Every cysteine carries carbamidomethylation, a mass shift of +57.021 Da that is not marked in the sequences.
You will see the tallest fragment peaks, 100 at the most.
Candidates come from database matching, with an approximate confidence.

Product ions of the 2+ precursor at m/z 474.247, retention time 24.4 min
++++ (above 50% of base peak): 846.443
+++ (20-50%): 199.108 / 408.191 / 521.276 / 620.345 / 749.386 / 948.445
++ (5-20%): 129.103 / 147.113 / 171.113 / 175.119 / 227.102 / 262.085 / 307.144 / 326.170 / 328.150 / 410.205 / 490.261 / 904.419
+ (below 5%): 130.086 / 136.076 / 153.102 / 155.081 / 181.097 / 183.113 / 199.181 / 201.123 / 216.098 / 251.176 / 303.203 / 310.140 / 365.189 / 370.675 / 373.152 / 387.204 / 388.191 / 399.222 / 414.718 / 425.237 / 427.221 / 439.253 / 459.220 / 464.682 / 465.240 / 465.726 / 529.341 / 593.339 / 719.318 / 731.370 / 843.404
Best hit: TPEVITCK
Confidence in the match: firm
Alternative assignments: n/a
Calculated monoisotopic mass: 946.4794 Da
Explained intensity: 79%
Bonds covered: 7 of 7
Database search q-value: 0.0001
Organism: Plasmodium falciparum
Observed mass: 946.479 Da
Residues whose order the peaks leave open: none
Peak assignments:
m/z 147.11: y1+
m/z 307.14: y2+
m/z 408.19: y3+
m/z 521.28: y4+
m/z 620.35: y5+
m/z 749.39: y6+
m/z 846.44: y7+
m/z 199.11: b2+
m/z 328.15: b3+
m/z 427.22: b4+
m/z 129.10: y1-H2O+
m/z 130.09: y1-NH3+
m/z 731.37: y6-H2O+
m/z 414.72: y7-H2O++
m/z 181.10: b2-H2O+
m/z 310.14: b3-H2O+
m/z 171.11: a2+
m/z 399.22: a4+
m/z 465.24: parent-H2O++
m/z 227.10: int. PE
m/z 262.09: int. TC
m/z 326.17: int. PEV
m/z 439.25: int. PEVI

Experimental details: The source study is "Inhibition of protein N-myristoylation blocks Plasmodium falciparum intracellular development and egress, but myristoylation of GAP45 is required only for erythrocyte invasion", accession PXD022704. The analysed material came from Plasmodium falciparum 3D7. The sample: strain: 3D7; material: schizont-stage parasites (saponin-lysed infected erythrocytes); treatment: vehicle (DMSO); time: 11 hours labelling, 34 to 45 hours post-invasion; medium: RPMI 1640 with Albumax II; extract: YnMyr-labelled proteins, neutravidin enriched. Peptides were produced with trypsin as the protease. Acquisition was done on Q Exactive.